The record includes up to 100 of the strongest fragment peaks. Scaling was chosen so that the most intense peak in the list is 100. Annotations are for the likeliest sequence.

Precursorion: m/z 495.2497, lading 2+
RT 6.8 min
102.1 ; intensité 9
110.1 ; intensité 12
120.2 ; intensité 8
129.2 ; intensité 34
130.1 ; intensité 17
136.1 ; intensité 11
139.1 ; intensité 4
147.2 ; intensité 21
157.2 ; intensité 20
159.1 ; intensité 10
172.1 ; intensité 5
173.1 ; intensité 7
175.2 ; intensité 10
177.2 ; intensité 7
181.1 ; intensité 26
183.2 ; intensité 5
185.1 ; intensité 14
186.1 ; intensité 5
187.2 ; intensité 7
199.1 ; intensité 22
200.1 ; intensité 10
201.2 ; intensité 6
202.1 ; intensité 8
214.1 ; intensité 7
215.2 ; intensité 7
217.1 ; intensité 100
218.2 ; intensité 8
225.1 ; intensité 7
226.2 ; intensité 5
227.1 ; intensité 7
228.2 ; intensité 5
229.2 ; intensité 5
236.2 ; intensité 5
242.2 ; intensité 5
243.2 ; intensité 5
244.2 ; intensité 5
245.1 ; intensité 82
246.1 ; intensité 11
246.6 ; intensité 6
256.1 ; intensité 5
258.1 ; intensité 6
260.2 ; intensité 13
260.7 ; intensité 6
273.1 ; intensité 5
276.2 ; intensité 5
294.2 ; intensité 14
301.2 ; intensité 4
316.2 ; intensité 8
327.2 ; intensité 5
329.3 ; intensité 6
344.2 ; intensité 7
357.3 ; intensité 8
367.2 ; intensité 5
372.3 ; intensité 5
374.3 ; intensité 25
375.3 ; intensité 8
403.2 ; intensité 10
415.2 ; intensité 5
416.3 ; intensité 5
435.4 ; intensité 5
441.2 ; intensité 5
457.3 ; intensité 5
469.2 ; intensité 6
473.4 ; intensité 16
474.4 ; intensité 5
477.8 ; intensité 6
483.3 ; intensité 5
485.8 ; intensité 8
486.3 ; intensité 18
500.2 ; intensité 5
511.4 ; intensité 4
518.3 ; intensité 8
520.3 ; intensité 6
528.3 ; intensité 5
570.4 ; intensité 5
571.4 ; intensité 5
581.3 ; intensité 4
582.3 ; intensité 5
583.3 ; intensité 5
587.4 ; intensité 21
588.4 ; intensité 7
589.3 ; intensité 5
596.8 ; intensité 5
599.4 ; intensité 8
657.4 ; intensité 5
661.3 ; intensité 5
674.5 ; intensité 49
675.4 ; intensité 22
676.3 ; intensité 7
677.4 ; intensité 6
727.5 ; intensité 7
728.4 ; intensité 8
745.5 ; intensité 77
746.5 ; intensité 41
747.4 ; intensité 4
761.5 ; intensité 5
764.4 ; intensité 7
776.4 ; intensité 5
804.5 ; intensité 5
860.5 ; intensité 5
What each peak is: 217.1 -> a2 | 245.1 -> b2 | 745.5 -> y7 | 674.5 -> y6 | 746.5 -> y7 M+1 | 129.2 -> y1-H2O | 374.3 -> y3 | 675.4 -> y6 M+1 | 147.2 -> y1 | 587.4 -> y5 | 486.3 -> prec-H2O 2+ | 473.4 -> y4 | 294.2 -> y5 2+ | 260.2 -> y2 | 403.2 -> b4 | 375.3 -> y3 M+1 | 357.3 -> y3-NH3 | 728.4 -> y7-NH3 | 599.4 -> b6-NH3 | 316.2 -> b3 | 588.4 -> y5 M+1 | 227.1 -> b2-H2O | 727.5 -> y7-H2O | 242.2 -> y2-H2O | 570.4 -> y5-NH3 | 474.4 -> y4 M+1 | 500.2 -> b5-NH3
Best hit: DEASNVNLK, very strong, 99%
PTMs: none
Elemental formula: C40H68N12O17
Theoretical neutral mass: 988.4825 Da
Precursor mass error: +2.3 ppm
Bond coverage: 7 of 8
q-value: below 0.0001
Protein: LTD domain-containing protein (Nmar_0616, A9A383)
Species: Nitrosopumilus maritimus

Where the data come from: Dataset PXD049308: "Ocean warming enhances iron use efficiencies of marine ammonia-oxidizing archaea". Sample origin: Nitrosopumilus maritimus SCM1. Recorded for this sample: strain: SCM1; material: whole cells; medium: trace metal clean medium with 1 mM ammonia. Enzymatic digestion was performed using trypsin. Instrument | Orbitrap Fusion. Fragment tolerance: 0.5 m/z.